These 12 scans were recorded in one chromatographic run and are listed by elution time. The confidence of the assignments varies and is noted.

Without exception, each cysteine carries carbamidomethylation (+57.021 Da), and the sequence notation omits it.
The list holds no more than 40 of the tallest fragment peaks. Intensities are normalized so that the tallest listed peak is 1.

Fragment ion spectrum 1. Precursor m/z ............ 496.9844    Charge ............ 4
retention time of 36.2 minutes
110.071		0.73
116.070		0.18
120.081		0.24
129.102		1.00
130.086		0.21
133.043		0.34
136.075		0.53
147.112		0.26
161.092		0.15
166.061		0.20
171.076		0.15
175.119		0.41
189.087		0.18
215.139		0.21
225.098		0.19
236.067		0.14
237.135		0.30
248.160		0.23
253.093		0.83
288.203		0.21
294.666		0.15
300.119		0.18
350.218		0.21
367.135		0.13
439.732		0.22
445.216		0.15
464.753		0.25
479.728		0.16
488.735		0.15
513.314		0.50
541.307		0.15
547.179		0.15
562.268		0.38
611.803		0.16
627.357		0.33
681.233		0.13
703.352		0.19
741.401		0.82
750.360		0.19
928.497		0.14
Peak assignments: 147.11 y1 +K, 248.16 y2 +T, 541.31 y5 +GHV, 562.27 y10++, 611.80 y11++ +V, 189.09 b2 +ST, 129.10 y1-H2O, 130.09 y1-NH3, 116.07 y2-NH3++, 171.08 b2-H2O, 300.12 b3-H2O, 161.09 a2, 110.07 imm(H), 133.04 imm(C(cam))
Proposed peptide: STEITCAVCDGHLGHVTK
Confidence in the match: fairly high, 90%
Precursor mass error: -2.9 ppm
Cleavages seen: 6 of 17

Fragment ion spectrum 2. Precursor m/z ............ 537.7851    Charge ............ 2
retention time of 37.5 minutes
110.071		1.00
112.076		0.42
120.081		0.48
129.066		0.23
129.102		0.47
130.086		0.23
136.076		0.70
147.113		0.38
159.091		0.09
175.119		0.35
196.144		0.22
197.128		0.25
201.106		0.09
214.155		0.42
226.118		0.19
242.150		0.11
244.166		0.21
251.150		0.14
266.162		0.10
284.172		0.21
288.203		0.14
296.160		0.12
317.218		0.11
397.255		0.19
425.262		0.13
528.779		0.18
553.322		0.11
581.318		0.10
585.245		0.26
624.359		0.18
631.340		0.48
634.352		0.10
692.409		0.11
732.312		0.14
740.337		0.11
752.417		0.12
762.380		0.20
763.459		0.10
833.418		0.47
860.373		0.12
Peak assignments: 147.11 y1 +K, 317.22 y3 +AV, 631.34 y7, 762.38 y8 +M, 833.42 y9 +A, 242.15 b2 +QI, 129.10 y1-H2O, 130.09 y1-NH3, 296.16 b3-NH3, 740.34 b8-H2O, 214.16 a2, 528.78 prec-H2O++
Proposed peptide: QIAMGAADAVK
Confidence in the match: high, 99%
Precursor mass error: +1.6 ppm
Cleavages seen: 5 of 10

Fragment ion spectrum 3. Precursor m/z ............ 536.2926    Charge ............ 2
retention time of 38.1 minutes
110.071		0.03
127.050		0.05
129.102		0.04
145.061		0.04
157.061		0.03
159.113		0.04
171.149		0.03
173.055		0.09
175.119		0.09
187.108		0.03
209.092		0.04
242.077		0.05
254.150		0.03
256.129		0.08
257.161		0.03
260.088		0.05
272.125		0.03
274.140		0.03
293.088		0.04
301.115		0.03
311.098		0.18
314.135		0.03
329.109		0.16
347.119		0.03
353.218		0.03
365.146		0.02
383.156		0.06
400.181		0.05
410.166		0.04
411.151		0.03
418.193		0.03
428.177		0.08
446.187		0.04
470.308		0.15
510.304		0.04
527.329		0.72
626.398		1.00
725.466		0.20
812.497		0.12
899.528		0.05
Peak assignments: 175.12 y1 +R, 470.31 y4 +PVV, 527.33 y5 +G, 626.40 y6 +V, 725.47 y7 +V, 812.50 y8 +S, 899.53 y9 +S, 173.06 b2 +GD, 260.09 b3 +S, 347.12 b4 +S, 446.19 b5 +V, 257.16 y2-NH3, 510.30 y5-NH3, 242.08 b3-H2O, 329.11 b4-H2O, 428.18 b5-H2O, 145.06 a2, 418.19 a5, 159.11 internal SV-CO, 187.11 internal SV, 254.15 internal VGP, 256.13 internal SSV-H2O, 274.14 internal SSV, 353.22 internal VVGP
Proposed peptide: GDSSVVGPVVR
Confidence in the match: high, 99%
Precursor mass error: -1.3 ppm
Cleavages seen: 7 of 10

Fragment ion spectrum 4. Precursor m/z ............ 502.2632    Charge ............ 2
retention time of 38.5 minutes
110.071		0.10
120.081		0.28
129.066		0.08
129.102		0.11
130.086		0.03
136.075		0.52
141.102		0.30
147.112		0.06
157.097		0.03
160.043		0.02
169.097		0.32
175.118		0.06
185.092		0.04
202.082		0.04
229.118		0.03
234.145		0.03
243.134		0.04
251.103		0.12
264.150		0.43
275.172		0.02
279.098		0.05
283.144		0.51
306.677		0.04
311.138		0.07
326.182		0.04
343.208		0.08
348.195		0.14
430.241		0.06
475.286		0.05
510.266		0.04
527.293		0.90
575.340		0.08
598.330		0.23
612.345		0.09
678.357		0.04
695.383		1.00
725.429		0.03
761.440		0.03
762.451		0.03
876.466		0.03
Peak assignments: 147.11 y1 +K, 275.17 y3 +GA, 475.29 y5 +SL, 612.35 y6 +H, 306.68 y6++, 725.43 y7 +L, 279.10 b2 +DY, 129.10 y1-H2O, 130.09 y1-NH3, 251.10 a2, 110.07 imm(H), 136.08 imm(Y)
Proposed peptide: DYLHSLGAK
Confidence in the match: high, 99%
Precursor mass error: -1.6 ppm
Cleavages seen: 5 of 8

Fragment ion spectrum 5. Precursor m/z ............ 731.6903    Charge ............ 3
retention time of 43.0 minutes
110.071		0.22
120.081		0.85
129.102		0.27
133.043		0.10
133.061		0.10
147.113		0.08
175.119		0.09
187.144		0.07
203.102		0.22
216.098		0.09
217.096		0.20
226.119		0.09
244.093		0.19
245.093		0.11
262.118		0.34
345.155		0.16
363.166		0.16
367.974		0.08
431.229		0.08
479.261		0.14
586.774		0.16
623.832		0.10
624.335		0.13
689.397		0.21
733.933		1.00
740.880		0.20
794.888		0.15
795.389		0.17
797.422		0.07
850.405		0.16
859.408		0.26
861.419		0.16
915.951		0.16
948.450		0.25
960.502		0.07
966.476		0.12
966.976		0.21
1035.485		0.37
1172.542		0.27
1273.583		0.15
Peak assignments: 175.12 y1 +R, 861.42 y9, 948.45 y10 +S, 1035.49 y11 +S, 1172.54 y12 +H, 586.77 y12++, 1273.58 y13 +T, 794.89 y16++ +TTL, 859.41 y17++ +E, 915.95 y18++ +I, 966.48 y19++ +T, 262.12 b2 +FN, 363.17 b3 +T, 850.41 y17-H2O++, 245.09 b2-NH3, 345.16 b3-H2O, 203.10 internal TT, 216.10 internal NT, 226.12 internal GPA, 110.07 imm(H), 120.08 imm(F), 795.39 y16++ M+1, 966.98 y19++ M+1
Proposed peptide: FNTIETTLTHSSGPASYGGPR
Confidence in the match: high, 99%
Precursor mass error: -0.3 ppm
Cleavages seen: 10 of 20

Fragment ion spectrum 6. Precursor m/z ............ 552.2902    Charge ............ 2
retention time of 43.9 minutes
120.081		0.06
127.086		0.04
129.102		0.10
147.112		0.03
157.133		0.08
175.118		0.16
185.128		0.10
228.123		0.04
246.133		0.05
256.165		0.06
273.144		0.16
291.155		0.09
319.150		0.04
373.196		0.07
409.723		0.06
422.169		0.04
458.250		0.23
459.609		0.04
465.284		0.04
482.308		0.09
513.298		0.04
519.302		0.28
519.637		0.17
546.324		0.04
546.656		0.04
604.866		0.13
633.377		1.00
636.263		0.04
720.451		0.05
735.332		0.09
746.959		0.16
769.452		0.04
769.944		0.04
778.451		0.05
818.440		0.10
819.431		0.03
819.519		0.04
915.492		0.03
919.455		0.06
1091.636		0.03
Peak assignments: 147.11 y1 +K, 422.17 y3 +CD, 636.26 y5 +DV, 735.33 y6 +V, 919.46 y8 +AI, 185.13 b2 +LA, 256.17 b3 +A, 129.10 y1-H2O, 157.13 a2
Proposed peptide: LAAIVDVCDK
Confidence in the match: fairly high, 90%
Precursor mass error: -3.1 ppm
Cleavages seen: 6 of 9

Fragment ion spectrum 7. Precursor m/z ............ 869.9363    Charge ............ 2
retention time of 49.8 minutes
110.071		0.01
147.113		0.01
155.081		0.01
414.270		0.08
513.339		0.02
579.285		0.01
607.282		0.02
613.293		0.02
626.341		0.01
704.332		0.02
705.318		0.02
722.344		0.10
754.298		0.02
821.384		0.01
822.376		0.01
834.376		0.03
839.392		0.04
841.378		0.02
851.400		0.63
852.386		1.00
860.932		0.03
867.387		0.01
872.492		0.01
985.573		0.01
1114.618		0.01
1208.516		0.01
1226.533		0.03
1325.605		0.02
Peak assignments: 147.11 y1 +K, 414.27 y4 +PGL, 513.34 y5 +V, 872.49 y8 +MLD, 985.57 y9 +I, 1114.62 y10 +E, 626.34 y11++ +H, 754.30 b7, 867.39 b8 +I, 1226.53 b11 +MLD, 1325.61 b12 +V, 1208.52 b11-H2O, 839.39 a8, 860.93 prec-H2O++, 110.07 imm(H)
Proposed peptide: ETAEGHEIMLDVPGLK
Confidence in the match: fairly high, 90%
Precursor mass error: -1.5 ppm
Cleavages seen: 7 of 15

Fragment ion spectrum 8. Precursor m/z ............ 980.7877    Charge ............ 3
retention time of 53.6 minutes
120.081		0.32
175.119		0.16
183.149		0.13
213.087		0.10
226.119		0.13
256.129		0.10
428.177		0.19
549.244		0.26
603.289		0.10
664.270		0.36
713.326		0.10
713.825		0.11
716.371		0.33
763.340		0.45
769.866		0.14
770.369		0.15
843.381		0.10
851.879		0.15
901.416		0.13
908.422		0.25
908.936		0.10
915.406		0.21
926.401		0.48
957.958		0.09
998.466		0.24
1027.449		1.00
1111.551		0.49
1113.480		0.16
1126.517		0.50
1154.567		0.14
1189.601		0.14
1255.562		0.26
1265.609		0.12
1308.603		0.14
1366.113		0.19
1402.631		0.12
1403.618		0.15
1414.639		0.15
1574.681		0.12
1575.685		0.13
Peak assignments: 175.12 y1 +R, 549.24 y4 +ENM, 664.27 y5 +D, 763.34 y6 +V, 926.40 y7 +Y, 1027.45 y8 +T, 1126.52 y9 +V, 1255.56 y10 +E, 1402.63 y11 +F, 1574.68 y13 +GD, 915.41 y16++ +PGT, 716.37 b6, 1111.55 b10, 769.87 b15++, 183.15 a2, 213.09 internal PD, 256.13 internal PGT, 428.18 internal PGTGD, 603.29 internal PDSFR, 120.08 imm(F), 770.37 b15++ M+1, 1575.69 y13 M+1
Proposed peptide: LPDSFRPPSNPGTGDFEVTYVDENMR
Confidence in the match: high, 99%
Precursor mass error: +0.6 ppm
Cleavages seen: 12 of 25

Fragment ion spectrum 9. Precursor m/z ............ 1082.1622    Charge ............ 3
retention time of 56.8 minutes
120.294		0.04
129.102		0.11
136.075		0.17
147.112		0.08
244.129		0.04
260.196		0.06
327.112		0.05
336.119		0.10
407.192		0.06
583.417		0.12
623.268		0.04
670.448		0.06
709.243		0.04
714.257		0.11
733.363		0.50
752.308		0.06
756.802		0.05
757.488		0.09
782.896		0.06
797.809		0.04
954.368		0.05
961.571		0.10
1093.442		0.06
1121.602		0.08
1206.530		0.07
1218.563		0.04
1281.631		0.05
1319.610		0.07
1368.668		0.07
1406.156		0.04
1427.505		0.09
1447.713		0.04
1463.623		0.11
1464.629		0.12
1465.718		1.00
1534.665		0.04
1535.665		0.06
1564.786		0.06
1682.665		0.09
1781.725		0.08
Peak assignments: 1463.62 y13, 1534.67 y14 +A, 336.12 b3 +YGD, 1535.67 b29++, 136.08 imm(Y), 1464.63 y13 M+1
Proposed peptide: YGDVFEVSGELADKTVAPEDANMMQAAETR
Confidence in the match: low, 60%
Looks chimeric with: YDKTDESDENDDLAAVPSCCGFSSPLLIK (3+, m/z 1082.82): 147.11 y1, 260.20 y2, 407.19 b3, 583.42 y5, 623.27 b5, 670.45 y6, 752.31 b6, 954.37 b8, 961.57 y9, 1121.60 y10, 1281.63 y11, 1368.67 y12, 1427.51 b12, 1465.72 y13, 1564.79 y14, 1682.67 b15, 1781.73 b16

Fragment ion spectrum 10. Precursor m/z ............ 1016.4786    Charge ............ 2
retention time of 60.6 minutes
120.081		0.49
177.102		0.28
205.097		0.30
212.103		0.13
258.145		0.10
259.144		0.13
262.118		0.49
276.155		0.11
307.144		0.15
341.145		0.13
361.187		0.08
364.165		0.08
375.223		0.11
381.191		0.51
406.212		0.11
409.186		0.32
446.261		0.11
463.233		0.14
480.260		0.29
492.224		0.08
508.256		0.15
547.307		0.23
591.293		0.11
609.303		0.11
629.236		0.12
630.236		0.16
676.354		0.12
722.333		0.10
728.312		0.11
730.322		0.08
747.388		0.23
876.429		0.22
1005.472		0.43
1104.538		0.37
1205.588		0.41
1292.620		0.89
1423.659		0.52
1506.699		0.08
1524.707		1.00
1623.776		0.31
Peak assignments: 276.16 y2 +EK, 375.22 y3 +V, 446.26 y4 +A, 547.31 y5 +T, 676.35 y6 +E, 747.39 y7 +A, 876.43 y8 +E, 1005.47 y9 +E, 1104.54 y10 +V, 1205.59 y11 +T, 1292.62 y12 +S, 1423.66 y13 +M, 1524.71 y14 +T, 1623.78 y15 +V, 205.10 b2 +GF, 262.12 b3 +G, 409.19 b4 +F, 508.26 b5 +V, 609.30 b6 +T, 258.15 y2-H2O, 1506.70 y14-H2O, 591.29 b6-H2O, 722.33 b7-H2O, 177.10 a2, 381.19 a4, 480.26 a5, 120.08 imm(F)
Proposed peptide: GFGFVTMSTVEEAETAVEK
Confidence in the match: high, 99%
Precursor mass error: -3.9 ppm
Cleavages seen: 16 of 18

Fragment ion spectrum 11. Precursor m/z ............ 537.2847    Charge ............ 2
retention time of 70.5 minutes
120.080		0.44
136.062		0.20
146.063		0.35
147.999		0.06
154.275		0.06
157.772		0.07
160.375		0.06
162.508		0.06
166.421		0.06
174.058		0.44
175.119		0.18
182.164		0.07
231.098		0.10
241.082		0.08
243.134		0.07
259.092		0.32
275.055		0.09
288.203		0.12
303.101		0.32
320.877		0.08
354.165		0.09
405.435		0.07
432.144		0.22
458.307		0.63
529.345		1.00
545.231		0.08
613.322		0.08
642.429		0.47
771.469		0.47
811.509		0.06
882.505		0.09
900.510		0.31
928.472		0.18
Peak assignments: 175.12 y1 +R, 288.20 y2 +L, 458.31 y4 +GL, 529.35 y5 +A, 642.43 y6 +L, 771.47 y7 +E, 900.51 y8 +E, 174.06 b1 +[+42.0106]-M, 303.10 b2 +E, 432.14 b3 +E, 545.23 b4 +L, 882.51 y8-H2O, 146.06 a1, 231.10 internal EE-CO, 241.08 internal EE-H2O, 243.13 internal EL, 259.09 internal EE
Proposed peptide: [+42.0106]-MEELAGLLR
Confidence in the match: high, 99%
Precursor mass error: -3.6 ppm
Cleavages seen: 7 of 8

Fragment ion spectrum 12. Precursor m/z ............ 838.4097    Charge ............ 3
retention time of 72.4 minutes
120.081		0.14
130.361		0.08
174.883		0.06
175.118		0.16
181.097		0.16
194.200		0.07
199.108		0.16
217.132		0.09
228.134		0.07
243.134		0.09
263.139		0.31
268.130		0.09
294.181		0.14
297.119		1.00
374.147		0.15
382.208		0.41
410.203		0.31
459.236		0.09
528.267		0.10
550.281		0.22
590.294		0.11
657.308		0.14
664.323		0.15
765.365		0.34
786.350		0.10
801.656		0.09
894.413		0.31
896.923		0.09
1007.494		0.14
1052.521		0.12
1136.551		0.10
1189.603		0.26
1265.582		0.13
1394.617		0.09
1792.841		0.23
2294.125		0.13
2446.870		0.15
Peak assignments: 175.12 y1 +R, 550.28 y4 +PFM, 664.32 y5 +N, 765.37 y6 +T, 894.41 y7 +E, 1007.49 y8 +L, 1136.55 y9 +E, 1265.58 y10 +E, 1394.62 y11 +E, 1792.84 y15, 896.92 y15++, 1052.52 y18++ +PTI, 297.12 b3 +[-17.0265]-QAN, 410.20 b4 +L, 590.29 b6-H2O, 382.21 a4, 181.10 internal PT-H2O, 199.11 internal PT, 228.13 internal NL, 243.13 internal LE, 528.27 internal PSTLE, 657.31 internal PSTLEE, 120.08 imm(F)
Proposed peptide: [-17.0265]-QANLPTIPSTLEEELETNPFMR
Confidence in the match: high, 99%
Precursor mass error: -3.3 ppm
Cleavages seen: 12 of 21

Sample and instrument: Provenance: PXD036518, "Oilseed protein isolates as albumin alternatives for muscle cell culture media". The sample: organism: Brassica napus; material: rapeseed protein isolate; extract: alkaline extraction, acid precipitation, soluble at pH 7.2, ultrafiltration 3 kDa. The protease here was trypsin. The spectra come from Orbitrap Exploris 480, and fragmentation was by HCD.